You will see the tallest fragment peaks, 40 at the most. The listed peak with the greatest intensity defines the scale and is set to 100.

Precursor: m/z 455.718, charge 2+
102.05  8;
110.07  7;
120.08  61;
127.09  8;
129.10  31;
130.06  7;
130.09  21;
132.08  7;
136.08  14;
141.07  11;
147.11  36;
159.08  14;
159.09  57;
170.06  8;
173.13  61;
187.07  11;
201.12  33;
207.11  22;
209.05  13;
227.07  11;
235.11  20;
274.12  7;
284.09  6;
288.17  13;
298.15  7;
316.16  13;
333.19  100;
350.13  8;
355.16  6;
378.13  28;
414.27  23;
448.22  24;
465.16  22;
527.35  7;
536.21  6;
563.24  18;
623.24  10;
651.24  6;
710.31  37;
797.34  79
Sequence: ISFDDWK
Probability correct: 0.99
Modifications: none | Monoisotopic mass: 909.4232 Da | Matched intensity: 76% | Backbone bonds with an ion: 6 of 6 | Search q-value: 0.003 | Source protein: Sugar phosphate transporter domain-containing protein (PCOR1329_LOCUS71544, A0ABN9WXN4)
Fragment matches: [(147.11, "y1 +K"), (333.19, "y2 +W"), (448.22, "y3 +D"), (563.24, "y4 +D"), (710.31, "y5 +F"), (797.34, "y6 +S"), (201.12, "b2 +IS"), (129.10, "y1-18"), (130.09, "y1-17"), (316.16, "y2-17"), (173.13, "a2"), (207.11, "int(SF-28)"), (235.11, "int(SF)"), (350.13, "int(SFD)"), (378.13, "int(FDD)"), (465.16, "int(SFDD)"), (120.08, "immonium F"), (159.09, "immonium W")]

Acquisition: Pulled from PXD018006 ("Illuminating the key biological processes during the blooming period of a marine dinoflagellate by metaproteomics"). organism=Prorocentrum donghaiense. Sample details: material: cells (field phytoplankton); setting: coastal sea, dinoflagellate bloom area; extract: tryptic peptides, high-pH reversed-phase fraction. Cleaved with trypsin. How were the spectra acquired? On Q Exactive HF, using HCD.